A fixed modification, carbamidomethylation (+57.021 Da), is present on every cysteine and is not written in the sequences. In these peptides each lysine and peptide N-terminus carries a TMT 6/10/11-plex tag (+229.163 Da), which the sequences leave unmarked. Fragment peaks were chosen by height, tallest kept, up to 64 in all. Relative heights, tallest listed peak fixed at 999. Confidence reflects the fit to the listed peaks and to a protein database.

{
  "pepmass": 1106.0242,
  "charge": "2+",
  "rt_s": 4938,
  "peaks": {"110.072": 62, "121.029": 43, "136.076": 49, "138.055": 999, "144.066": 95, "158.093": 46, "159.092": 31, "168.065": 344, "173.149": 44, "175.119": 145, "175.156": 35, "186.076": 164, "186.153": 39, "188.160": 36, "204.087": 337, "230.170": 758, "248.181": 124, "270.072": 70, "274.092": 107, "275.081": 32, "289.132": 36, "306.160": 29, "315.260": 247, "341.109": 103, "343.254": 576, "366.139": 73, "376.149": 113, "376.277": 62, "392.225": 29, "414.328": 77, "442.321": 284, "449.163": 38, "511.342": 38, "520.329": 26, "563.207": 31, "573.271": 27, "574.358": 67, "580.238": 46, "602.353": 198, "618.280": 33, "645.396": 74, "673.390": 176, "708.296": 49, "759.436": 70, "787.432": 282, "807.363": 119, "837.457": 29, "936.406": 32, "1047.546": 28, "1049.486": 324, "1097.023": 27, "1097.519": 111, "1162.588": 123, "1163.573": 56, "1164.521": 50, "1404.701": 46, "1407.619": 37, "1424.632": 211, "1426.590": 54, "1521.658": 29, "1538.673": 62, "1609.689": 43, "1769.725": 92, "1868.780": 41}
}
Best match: LVCANPYDLEVQNCMR, 90%
PTMs: only the fixed ones; Monoisotopic mass: 2210.0485 Da; Explained intensity: 61%; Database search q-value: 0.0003; Observed mass: 2210.034 Da; Residues whose order the peaks leave open: P6-Y7, N13-C14
Identified fragments: Y immonium 136.08, y1-NH3 158.09, y1 175.12, intact tag 230.17, int NC 275.08, y2-NH3 289.13, y2 306.16, a1 315.26, b1 343.25, int PYD 376.15, a2 414.33, b2 442.32, y3-NH3 449.16, y4-NH3 563.21, a3 574.36, y4 580.24, b3 602.35, int PYDLE 618.28, a4 645.40, b4 673.39, y5 708.30, a5 759.44, b5 787.43, y6 807.36, y7 936.41, b7 1047.55, y8 1049.49, precursor-H2O^2+ 1097.02, precursor-NH3^2+ 1097.52, b8 1162.59, y9 1164.52, b10 1404.70, y11-NH3 1407.62, y11 1424.63, y12-NH3 1521.66, y12 1538.67, y13 1609.69, y14 1769.73, y15 1868.78

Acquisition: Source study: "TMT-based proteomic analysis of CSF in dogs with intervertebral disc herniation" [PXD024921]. The biological material was derived from Canis lupus familiaris. Sample details: material: cerebrospinal fluid; multiplexed groups: intervertebral disc herniation and healthy control, with pooled internal standard. The digestion used trypsin. Note that the instrument was Q Exactive Plus.